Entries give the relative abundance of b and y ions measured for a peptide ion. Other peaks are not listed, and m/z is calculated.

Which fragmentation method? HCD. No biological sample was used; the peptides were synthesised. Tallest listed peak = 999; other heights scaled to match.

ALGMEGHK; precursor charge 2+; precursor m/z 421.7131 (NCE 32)
#1 147.113 <30> [y(1)]
#2 185.128 <180> [b(2)]
#3 242.150 <60> [b(3)]
#4 284.172 <90> [y(2)]
#5 301.142 <20> [y(5)²⁺]
#6 329.652 <50> [y(6)²⁺]
#7 341.193 <130> [y(3)]
#8 386.195 <90> [y(7)²⁺]
#9 470.236 <120> [y(4)]
#10 601.276 <80> [y(5)]
#11 658.298 <999> [y(6)]
#12 771.382 <50> [y(7)]

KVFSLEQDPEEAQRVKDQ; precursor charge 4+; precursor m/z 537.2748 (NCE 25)
#1 147.076 <40> [y(1)]
#2 228.171 <30> [b(2)]
#3 352.703 <60> [b(6)²⁺]
#4 375.239 <70> [b(3)]
#5 400.539 <410> [y(10)³⁺]
#6 416.732 <30> [b(7)²⁺]
#7 422.735 <20> [y(7)²⁺]
#8 438.881 <30> [y(11)³⁺]
#9 462.271 <90> [b(4)]
#10 474.245 <60> [b(8)²⁺]
#11 481.567 <60> [y(12)³⁺]
#12 487.257 <40> [y(8)²⁺]
#13 524.581 <20> [y(13)³⁺]
#14 551.778 <50> [y(9)²⁺]
#15 575.355 <200> [b(5)]
#16 600.304 <999> [y(10)²⁺]
#17 657.818 <390> [y(11)²⁺]
#18 667.341 <10> [b(17)³⁺]
#19 704.398 <180> [b(6)]
#20 721.847 <160> [y(12)²⁺]
#21 786.368 <20> [y(13)²⁺]
#22 832.456 <20> [b(7)]
#23 947.483 <80> [b(8)]

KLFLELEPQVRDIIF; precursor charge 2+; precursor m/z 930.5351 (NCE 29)
#1 166.086 <30> [y(1)]
#2 242.186 <150> [b(2)]
#3 279.170 <90> [y(2)]
#4 389.255 <190> [b(3)]
#5 502.339 <230> [b(4)]
#6 631.381 <290> [b(5)]
#7 663.382 <140> [y(5)]
#8 677.398 <50> [b(11)²⁺]
#9 734.912 <340> [b(12)²⁺]
#10 744.465 <270> [b(6)]
#11 762.451 <50> [y(6)]
#12 791.454 <749> [b(13)²⁺]
#13 847.996 <999> [b(14)²⁺]
#14 873.508 <529> [b(7)]
#15 890.509 <20> [y(7)]
#16 970.561 <20> [b(8)]
#17 987.562 <979> [y(8)]
#18 1098.619 <50> [b(9)]
#19 1116.605 <280> [y(9)]
#20 1197.688 <20> [b(10)]
#21 1229.689 <170> [y(10)]
#22 1358.731 <20> [y(11)]

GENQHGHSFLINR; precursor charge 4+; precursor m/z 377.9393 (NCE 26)
#1 175.119 <295> [y(1)]
#2 187.071 <127> [b(2)]
#3 201.627 <28> [y(3)²⁺]
#4 289.162 <830> [y(2)]
#5 380.660 <98> [b(7)²⁺]
#6 402.246 <999> [y(3)]
#7 424.176 <183> [b(8)²⁺]
#8 429.173 <28> [b(4)]
#9 441.562 <197> [y(11)³⁺]
#10 472.259 <141> [y(8)²⁺]
#11 484.576 <28> [y(12)³⁺]
#12 497.710 <211> [b(9)²⁺]
#13 515.330 <661> [y(4)]
#14 540.789 <169> [y(9)²⁺]
#15 554.252 <113> [b(10)²⁺]
#16 662.398 <155> [y(5)]
#17 749.430 <169> [y(6)]
#18 886.489 <28> [y(7)]
#19 994.413 <28> [b(9)]

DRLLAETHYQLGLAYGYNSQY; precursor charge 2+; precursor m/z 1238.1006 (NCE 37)
#1 182.081 <80> [y(1)]
#2 272.135 <120> [b(2)]
#3 310.140 <100> [y(2)]
#4 385.219 <60> [b(3)]
#5 397.172 <40> [y(3)]
#6 498.303 <130> [b(4)]
#7 511.215 <30> [y(4)]
#8 569.341 <70> [b(5)]
#9 614.309 <839> [b(10)²⁺]
#10 670.852 <260> [b(11)²⁺]
#11 698.383 <390> [b(6)]
#12 699.362 <999> [b(12)²⁺]
#13 755.904 <290> [b(13)²⁺]
#14 791.423 <200> [b(14)²⁺]
#15 799.431 <300> [b(7)]
#16 901.465 <70> [b(16)²⁺]
#17 936.490 <340> [b(8)]
#18 1083.534 <30> [b(19)²⁺]
#19 1099.553 <190> [b(9)]
#20 1227.612 <160> [b(10)]
#21 1340.696 <40> [b(11)]
#22 1397.717 <50> [b(12)]

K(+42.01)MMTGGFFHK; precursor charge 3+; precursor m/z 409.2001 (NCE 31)
#1 142.589 <20> [y(2)²⁺]
#2 147.113 <210> [y(1)]
#3 216.124 <80> [y(3)²⁺]
#4 267.624 <20> [b(4)²⁺]
#5 284.172 <889> [y(2)]
#6 289.658 <190> [y(4)²⁺]
#7 302.153 <999> [b(2)]
#8 318.169 <230> [y(5)²⁺]
#9 346.679 <160> [y(6)²⁺]
#10 397.203 <150> [y(7)²⁺]
#11 431.240 <709> [y(3)]
#12 433.194 <450> [b(3)]
#13 462.723 <70> [y(8)²⁺]
#14 528.244 <50> [y(9)²⁺]
#15 534.241 <50> [b(4)]
#16 578.309 <220> [y(4)]
#17 591.263 <40> [b(5)]
#18 635.330 <310> [y(5)]
#19 648.284 <80> [b(6)]
#20 692.352 <719> [y(6)]
#21 793.399 <699> [y(7)]
#22 924.440 <130> [y(8)]

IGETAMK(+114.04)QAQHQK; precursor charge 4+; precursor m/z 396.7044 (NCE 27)
#1 147.113 <90> [y(1)]
#2 171.113 <130> [b(2)]
#3 206.619 <20> [y(3)²⁺]
#4 275.171 <170> [y(2)]
#5 300.155 <60> [b(3)]
#6 306.167 <70> [y(5)²⁺]
#7 370.196 <50> [y(6)²⁺]
#8 371.526 <50> [y(8)³⁺]
#9 395.205 <50> [y(9)³⁺]
#10 401.203 <80> [b(4)]
#11 412.230 <290> [y(3)]
#12 423.213 <70> [b(7)²⁺]
#13 428.887 <110> [y(10)³⁺]
#14 437.215 <10> [b(11)³⁺]
#15 471.902 <60> [y(11)³⁺]
#16 472.240 <100> [b(5)]
#17 479.902 <30> [b(12)³⁺]
#18 490.909 <40> [y(12)³⁺]
#19 491.265 <509> [y(7)²⁺]
#20 540.289 <130> [y(4)]
#21 556.785 <669> [y(8)²⁺]
#22 592.304 <569> [y(9)²⁺]
#23 603.281 <10> [b(6)]
#24 611.326 <310> [y(5)]
#25 642.828 <999> [y(10)²⁺]
#26 707.349 <80> [y(11)²⁺]
#27 739.385 <210> [y(6)]
#28 981.522 <60> [y(7)]
#29 1112.563 <20> [y(8)]

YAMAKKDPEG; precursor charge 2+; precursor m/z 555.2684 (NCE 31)
#1 235.108 <799> [b(2)]
#2 302.135 <739> [y(3)]
#3 366.148 <160> [b(3)]
#4 372.698 <50> [y(7)²⁺]
#5 404.705 <50> [b(7)²⁺]
#6 417.162 <80> [y(4)]
#7 437.185 <60> [b(4)]
#8 438.218 <999> [y(8)²⁺]
#9 473.737 <709> [y(9)²⁺]
#10 517.752 <290> [b(9)²⁺]
#11 545.257 <160> [y(5)]
#12 673.352 <350> [y(6)]
#13 744.389 <450> [y(7)]
#14 808.402 <519> [b(7)]
#15 875.429 <599> [y(8)]
#16 946.466 <110> [y(9)]

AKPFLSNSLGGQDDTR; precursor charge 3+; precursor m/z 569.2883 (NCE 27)
#1 175.119 <10> [y(1)]
#2 200.139 <120> [b(2)]
#3 276.167 <130> [y(2)]
#4 317.643 <40> [y(5)²⁺]
#5 346.154 <30> [y(6)²⁺]
#6 374.665 <70> [y(7)²⁺]
#7 391.194 <40> [y(3)]
#8 423.229 <60> [b(8)²⁺]
#9 431.207 <50> [y(8)²⁺]
#10 474.723 <10> [y(9)²⁺]
#11 506.221 <150> [y(4)]
#12 557.345 <20> [b(5)]
#13 634.279 <60> [y(5)]
#14 644.377 <20> [b(6)]
#15 691.301 <160> [y(6)]
#16 748.322 <999> [y(7)]
#17 753.863 <130> [y(14)²⁺]
#18 758.420 <40> [b(7)]
#19 845.452 <260> [b(8)]
#20 861.406 <70> [y(8)]
#21 948.438 <20> [y(9)]
#22 958.536 <50> [b(9)]
#23 1015.557 <20> [b(10)]

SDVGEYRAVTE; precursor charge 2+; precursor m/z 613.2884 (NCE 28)
#1 148.060 <320> [y(1)]
#2 203.066 <420> [b(2)]
#3 249.108 <999> [y(2)]
#4 302.135 <210> [b(3)]
#5 348.177 <20> [y(3)]
#6 359.156 <80> [b(4)]
#7 404.185 <20> [b(7)²⁺]
#8 439.704 <60> [b(8)²⁺]
#9 488.199 <60> [b(5)]
#10 489.238 <30> [b(9)²⁺]
#11 512.259 <120> [y(9)²⁺]
#12 539.762 <40> [b(10)²⁺]
#13 575.315 <100> [y(5)]
#14 738.378 <310> [y(6)]
#15 807.363 <40> [b(7)]
#16 867.421 <140> [y(7)]
#17 878.400 <100> [b(8)]
#18 924.442 <919> [y(8)]
#19 977.469 <400> [b(9)]
#20 1023.511 <140> [y(9)]
#21 1078.516 <80> [b(10)]

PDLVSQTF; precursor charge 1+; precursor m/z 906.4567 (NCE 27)
#1 213.087 <220> [b(2)]
#2 267.134 <80> [y(2)]
#3 326.171 <999> [b(3)]
#4 425.239 <440> [b(4)]
#5 482.225 <50> [y(4)]
#6 512.271 <210> [b(5)]
#7 640.330 <220> [b(6)]
#8 741.378 <160> [b(7)]

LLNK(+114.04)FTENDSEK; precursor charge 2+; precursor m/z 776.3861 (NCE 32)
#1 147.113 <100> [y(1)]
#2 227.175 <170> [b(2)]
#3 276.155 <40> [y(2)]
#4 341.218 <70> [b(3)]
#5 363.187 <170> [y(3)]
#6 478.214 <70> [y(4)]
#7 583.356 <90> [b(4)]
#8 592.257 <200> [y(5)]
#9 606.281 <170> [y(9)²⁺]
#10 663.302 <210> [y(10)²⁺]
#11 719.844 <100> [y(11)²⁺]
#12 721.300 <210> [y(6)]
#13 730.425 <50> [b(5)]
#14 822.348 <639> [y(7)]
#15 960.515 <10> [b(7)]
#16 969.416 <999> [y(8)]
#17 1211.554 <220> [y(9)]
#18 1325.597 <250> [y(10)]
#19 1438.681 <20> [y(11)]

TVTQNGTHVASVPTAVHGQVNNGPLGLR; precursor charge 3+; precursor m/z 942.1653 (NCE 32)
#1 175.119 <143> [y(1)]
#2 201.123 <214> [b(2)]
#3 302.171 <71> [b(3)]
#4 345.224 <71> [y(3)]
#5 555.361 <36> [y(5)]
#6 612.383 <143> [y(6)]
#7 631.342 <749> [y(12)²⁺]
#8 680.876 <71> [y(13)²⁺]
#9 726.426 <71> [y(7)]
#10 815.445 <357> [y(16)²⁺]
#11 839.401 <178> [b(8)]
#12 840.469 <285> [y(8)]
#13 850.939 <36> [b(17)²⁺]
#14 864.979 <36> [y(17)²⁺]
#15 879.450 <71> [b(18)²⁺]
#16 908.495 <71> [y(18)²⁺]
#17 938.469 <178> [b(9)]
#18 939.537 <285> [y(9)]
#19 943.479 <71> [b(19)²⁺]
#20 944.013 <321> [y(19)²⁺]
#21 993.548 <143> [y(20)²⁺]
#22 1009.506 <107> [b(10)]
#23 1062.077 <143> [y(21)²⁺]
#24 1067.596 <214> [y(10)]
#25 1096.538 <36> [b(11)]
#26 1124.617 <999> [y(11)]
#27 1195.607 <178> [b(12)]
#28 1261.676 <500> [y(12)]
#29 1360.744 <107> [y(13)]
#30 1464.744 <71> [b(15)]
#31 1563.812 <107> [b(16)]
#32 1629.882 <285> [y(16)]
#33 1887.020 <36> [y(19)]

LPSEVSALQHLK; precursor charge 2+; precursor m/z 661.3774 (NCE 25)
#1 147.113 <120> [y(1)]
#2 211.144 <110> [b(2)]
#3 260.197 <70> [y(2)]
#4 298.176 <60> [b(3)]
#5 397.256 <70> [y(3)]
#6 427.219 <100> [b(4)]
#7 512.793 <20> [y(9)²⁺]
#8 525.314 <60> [y(4)]
#9 526.287 <130> [b(5)]
#10 531.783 <100> [b(10)²⁺]
#11 556.309 <160> [y(10)²⁺]
#12 588.325 <100> [b(11)²⁺]
#13 604.835 <999> [y(11)²⁺]
#14 613.319 <50> [b(6)]
#15 638.398 <40> [y(5)]
#16 684.356 <30> [b(7)]
#17 709.436 <70> [y(6)]
#18 796.468 <300> [y(7)]
#19 895.536 <130> [y(8)]
#20 925.499 <60> [b(9)]
#21 1024.579 <60> [y(9)]
#22 1062.558 <110> [b(10)]
#23 1111.611 <250> [y(10)]
#24 1175.642 <40> [b(11)]
#25 1208.663 <40> [y(11)]